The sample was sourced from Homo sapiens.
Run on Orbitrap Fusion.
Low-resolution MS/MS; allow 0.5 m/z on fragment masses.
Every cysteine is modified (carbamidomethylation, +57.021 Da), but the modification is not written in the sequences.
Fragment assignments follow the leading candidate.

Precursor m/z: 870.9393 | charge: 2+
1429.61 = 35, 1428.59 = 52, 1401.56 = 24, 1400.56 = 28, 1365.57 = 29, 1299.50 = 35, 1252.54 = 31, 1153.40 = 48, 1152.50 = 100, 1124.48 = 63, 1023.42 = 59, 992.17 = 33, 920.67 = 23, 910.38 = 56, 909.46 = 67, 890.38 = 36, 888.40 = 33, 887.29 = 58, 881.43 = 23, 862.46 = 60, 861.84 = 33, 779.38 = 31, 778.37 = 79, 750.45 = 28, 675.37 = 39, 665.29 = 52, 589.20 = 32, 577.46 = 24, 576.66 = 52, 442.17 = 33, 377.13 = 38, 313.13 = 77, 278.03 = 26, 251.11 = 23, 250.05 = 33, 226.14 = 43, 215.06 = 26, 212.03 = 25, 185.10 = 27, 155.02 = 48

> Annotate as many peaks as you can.
155.02 → y1 +K[Label:13C(6)15N(2)]
226.14 → y2 +A
313.13 → y3 +S
442.17 → y4 +E
589.20 → y5 +F
665.29 → b6
778.37 → b7 +L
909.46 → b8 +M
1023.42 → b9 +N
1152.50 → b10 +E
1299.50 → b11 +F
1428.59 → b12 +E
881.43 → a8
1400.56 → a12
750.45 → y13-H2O²⁺ or a7
861.84 → p-H2O²⁺
779.38 → b7+i
1153.40 → b10+i
1429.61 → b12+i

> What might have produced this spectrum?
R[Label:13C(6)15N(4)]GEAQLLMNEFESAK[Label:13C(6)15N(2)]
Posterior probability: 99%

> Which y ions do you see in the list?
y1, y2, y3, y4 and y5.

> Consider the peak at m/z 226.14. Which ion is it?
m/z 226.14 = y2; the last 2 residues (AK), charge 1+.

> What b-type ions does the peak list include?
b6, b7, b8, b9, b10, b11 and b12.